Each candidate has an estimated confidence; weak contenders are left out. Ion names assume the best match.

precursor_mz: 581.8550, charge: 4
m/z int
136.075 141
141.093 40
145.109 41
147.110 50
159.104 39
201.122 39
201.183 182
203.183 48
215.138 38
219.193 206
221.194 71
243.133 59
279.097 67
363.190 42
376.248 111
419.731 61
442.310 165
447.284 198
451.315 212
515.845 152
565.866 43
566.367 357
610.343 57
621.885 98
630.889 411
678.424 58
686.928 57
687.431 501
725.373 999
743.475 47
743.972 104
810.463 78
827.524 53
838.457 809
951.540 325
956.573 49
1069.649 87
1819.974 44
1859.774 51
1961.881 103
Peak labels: 725.373 is b4; 838.457 is b5; 687.431 is y6++; 630.889 is y5++; 566.367 is y4++; 951.540 is b6; 451.315 is y1; 447.284 is b2; 442.310 is y2++; 515.845 is y3++; 136.075 is imm Y; 376.248 is b1; 743.972 is y7++; 621.885 is y5-H2O++; 810.463 is a5; 279.097 is internal-YD; 243.133 is internal-LE; 678.424 is y6-H2O++; 610.343 is b3; 215.138 is internal-LE-CO
Best match: [+304.2054]-AAYDLILETFK[+304.2054]K[+304.2054]
Reliability: 99%
Theoretical neutral mass: 2323.3919 Da | Explained intensity: 78% | Bond coverage: 11 of 11 | Observed mass: 2323.391 Da | Order not fixed by the main ion series: none

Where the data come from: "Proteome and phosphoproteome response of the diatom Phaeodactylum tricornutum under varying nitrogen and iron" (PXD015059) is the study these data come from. Species: Phaeodactylum tricornutum. The sample: material: cells; fraction: fraction 3. The measurements were made on LTQ Orbitrap Velos.